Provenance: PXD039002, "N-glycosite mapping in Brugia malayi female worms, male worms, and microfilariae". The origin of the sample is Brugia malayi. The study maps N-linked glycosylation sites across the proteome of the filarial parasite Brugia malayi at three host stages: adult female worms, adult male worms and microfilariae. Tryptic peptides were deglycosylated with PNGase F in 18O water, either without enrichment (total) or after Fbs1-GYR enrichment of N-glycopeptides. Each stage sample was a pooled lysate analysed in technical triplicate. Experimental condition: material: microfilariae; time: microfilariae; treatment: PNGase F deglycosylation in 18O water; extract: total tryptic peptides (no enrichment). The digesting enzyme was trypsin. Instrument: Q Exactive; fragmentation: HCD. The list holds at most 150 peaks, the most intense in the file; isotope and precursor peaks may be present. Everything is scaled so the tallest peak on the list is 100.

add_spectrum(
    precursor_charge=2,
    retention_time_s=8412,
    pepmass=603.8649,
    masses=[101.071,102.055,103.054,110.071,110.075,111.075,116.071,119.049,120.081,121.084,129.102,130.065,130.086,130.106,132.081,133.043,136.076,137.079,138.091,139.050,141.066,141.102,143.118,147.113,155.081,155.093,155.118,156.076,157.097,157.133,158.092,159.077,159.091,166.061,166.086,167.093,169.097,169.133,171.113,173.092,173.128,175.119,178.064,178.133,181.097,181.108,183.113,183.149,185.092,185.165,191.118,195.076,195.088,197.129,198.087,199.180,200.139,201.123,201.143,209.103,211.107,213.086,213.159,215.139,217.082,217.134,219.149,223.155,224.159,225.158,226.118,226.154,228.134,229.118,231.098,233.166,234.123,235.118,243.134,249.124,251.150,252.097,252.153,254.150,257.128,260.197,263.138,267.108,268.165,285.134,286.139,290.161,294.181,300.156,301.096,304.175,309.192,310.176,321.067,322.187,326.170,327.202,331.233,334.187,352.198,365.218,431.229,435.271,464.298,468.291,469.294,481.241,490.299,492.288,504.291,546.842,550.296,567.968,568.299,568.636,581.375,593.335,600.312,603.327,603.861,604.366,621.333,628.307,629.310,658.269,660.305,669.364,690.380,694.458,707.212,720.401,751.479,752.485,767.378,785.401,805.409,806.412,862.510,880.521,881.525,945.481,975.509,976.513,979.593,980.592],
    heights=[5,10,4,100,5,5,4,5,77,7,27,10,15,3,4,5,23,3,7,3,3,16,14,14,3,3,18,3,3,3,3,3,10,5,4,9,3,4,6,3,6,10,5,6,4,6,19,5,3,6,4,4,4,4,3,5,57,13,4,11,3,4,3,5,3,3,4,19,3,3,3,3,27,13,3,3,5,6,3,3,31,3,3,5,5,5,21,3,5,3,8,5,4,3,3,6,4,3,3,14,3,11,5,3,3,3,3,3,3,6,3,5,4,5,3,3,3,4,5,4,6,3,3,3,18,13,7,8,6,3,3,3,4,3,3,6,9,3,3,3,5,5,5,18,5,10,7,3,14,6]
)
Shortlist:
* NLVEGILHAIK (confident, 99%)
Modified residues: none | Monoisotopic mass: 1205.7132 Da | Mass error: +1.7 ppm | Explained intensity: 38% | Cleavages seen: 10 of 10 | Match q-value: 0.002 | From protein: glutamate dehydrogenase [NAD(P)(+)] (bma-gdh-1.1, A0A0K0JSW1) | Position in protein: 85-95 | Residues the ladder does not order: none
Marked peaks: imm E at 102.055 | imm H at 110.071 | imm H M+1 at 111.075 | y1-H2O at 129.102 | y1-NH3 at 130.086 | y1-H2O M+1 at 130.106 | y1 at 147.113 | a2 at 200.139 | a2 M+1 at 201.143 | b2-NH3 at 211.107 | b2 at 228.134 | y2 at 260.197 | int(VEG) at 286.139 | int(EGI) at 300.156 | b3-H2O at 309.192 | b3-NH3 at 310.176 | int(LHA) at 322.187 | b3 at 327.202 | y3 at 331.233 | int(ILHA) at 435.271 | y4 at 468.291 | y4 M+1 at 469.294 | y9²⁺ at 490.299 | y10²⁺ at 546.842 | y5 at 581.375 | precursor²⁺ at 603.861 | precursor²⁺ M+1 at 604.366 | y6 at 694.458 | y7 at 751.479 | y7 M+1 at 752.485 | y8-H2O at 862.510 | y8 at 880.521 | y8 M+1 at 881.525 | y9 at 979.593 | y9 M+1 at 980.592